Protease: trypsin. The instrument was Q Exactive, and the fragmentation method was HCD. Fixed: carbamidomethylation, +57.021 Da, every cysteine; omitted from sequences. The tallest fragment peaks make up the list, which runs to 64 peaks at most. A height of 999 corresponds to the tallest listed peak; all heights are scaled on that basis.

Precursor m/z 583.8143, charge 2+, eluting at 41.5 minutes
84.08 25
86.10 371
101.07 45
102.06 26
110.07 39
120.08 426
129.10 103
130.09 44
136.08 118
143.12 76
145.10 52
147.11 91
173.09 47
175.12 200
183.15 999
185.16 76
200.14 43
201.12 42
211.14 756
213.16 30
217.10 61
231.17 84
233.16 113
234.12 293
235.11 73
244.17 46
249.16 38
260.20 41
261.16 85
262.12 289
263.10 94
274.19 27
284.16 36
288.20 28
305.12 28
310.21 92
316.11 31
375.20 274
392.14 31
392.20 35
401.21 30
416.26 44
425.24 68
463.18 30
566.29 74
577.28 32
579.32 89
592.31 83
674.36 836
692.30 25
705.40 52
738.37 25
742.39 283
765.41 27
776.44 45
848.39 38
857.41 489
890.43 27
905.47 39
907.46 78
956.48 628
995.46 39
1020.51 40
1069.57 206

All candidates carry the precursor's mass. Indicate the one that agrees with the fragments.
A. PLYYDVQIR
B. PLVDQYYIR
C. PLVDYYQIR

Answer: C
Looking at matched b and y ions, we get 6 for A, 9 for B and 11 for C.

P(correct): 99%
Peaks accounted for:
Imm-L/I 86.10
Imm-Q 101.07
Imm-Y 136.08
y1 175.12
a2 183.15
int(LV-CO) 185.16
b2 211.14
int(LV) 213.16
y2 288.20
b3 310.21
y3 416.26
b4 425.24
y4 579.32
y5 742.39
y6 857.41
y7 956.48
y8 1069.57